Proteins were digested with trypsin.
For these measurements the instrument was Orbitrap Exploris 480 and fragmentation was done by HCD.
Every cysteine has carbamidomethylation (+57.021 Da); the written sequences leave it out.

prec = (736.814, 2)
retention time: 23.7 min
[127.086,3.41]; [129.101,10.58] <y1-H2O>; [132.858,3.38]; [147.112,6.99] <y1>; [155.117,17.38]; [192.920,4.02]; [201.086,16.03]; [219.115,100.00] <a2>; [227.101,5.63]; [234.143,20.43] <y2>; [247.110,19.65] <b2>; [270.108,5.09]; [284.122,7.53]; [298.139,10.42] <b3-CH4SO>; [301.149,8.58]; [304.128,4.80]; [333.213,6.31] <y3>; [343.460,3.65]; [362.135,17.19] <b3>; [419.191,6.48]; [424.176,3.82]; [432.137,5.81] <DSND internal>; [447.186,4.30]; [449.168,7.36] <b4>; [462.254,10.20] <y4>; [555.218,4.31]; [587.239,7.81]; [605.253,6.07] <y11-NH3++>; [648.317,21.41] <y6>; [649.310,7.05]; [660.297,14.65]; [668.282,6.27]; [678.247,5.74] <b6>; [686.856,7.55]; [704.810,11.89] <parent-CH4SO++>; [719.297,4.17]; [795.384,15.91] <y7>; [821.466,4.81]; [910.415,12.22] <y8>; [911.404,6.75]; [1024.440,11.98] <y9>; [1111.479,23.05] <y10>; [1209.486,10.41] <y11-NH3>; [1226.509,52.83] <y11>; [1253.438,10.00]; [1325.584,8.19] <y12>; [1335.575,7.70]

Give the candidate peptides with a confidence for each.
M(ox)VDSNDFGEEVSK (confidence 0.99)

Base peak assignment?
What appears at m/z 219.115 is a2, namely the first 2 residues (MV), charge 1+, minus CO.

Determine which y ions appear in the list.
y1, y2, y3, y4, y6, y7, y8, y9, y10, y11 and y12.